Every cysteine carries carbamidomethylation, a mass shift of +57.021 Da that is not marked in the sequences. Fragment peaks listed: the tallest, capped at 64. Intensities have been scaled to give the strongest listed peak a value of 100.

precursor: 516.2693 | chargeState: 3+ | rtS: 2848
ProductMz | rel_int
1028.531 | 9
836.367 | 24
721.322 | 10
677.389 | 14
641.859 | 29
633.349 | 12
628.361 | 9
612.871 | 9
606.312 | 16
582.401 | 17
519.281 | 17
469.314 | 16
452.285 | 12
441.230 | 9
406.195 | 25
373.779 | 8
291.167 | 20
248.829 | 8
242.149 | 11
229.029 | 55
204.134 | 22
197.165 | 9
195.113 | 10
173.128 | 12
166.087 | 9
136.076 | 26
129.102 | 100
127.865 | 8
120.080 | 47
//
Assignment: KVLQLEDDSLDSKG
Confidence: almost certain
Error: -1.6 ppm
Source protein: WD repeat-containing protein 44 (WDR44, Q5JSH3)
Observed mass: 1545.786 Da
Annotation:
m/z 204.134: y2
m/z 291.167: y3
m/z 406.195: y4
m/z 452.285: b4-NH3
m/z 469.314: b4
m/z 519.281: y5
m/z 582.401: b5
m/z 606.312: y6
m/z 836.367: y8
m/z 1028.531: b9

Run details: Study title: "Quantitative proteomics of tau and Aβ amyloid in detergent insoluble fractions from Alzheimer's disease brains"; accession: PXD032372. The sample is from Homo sapiens. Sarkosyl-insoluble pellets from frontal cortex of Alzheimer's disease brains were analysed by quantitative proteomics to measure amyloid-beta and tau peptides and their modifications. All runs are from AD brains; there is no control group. The sample: material: frontal cortex; clinical group: Alzheimer's disease. Proteolysis: Lys-N. The mass spectrometer used was Orbitrap Eclipse, with HCD as the fragmentation method.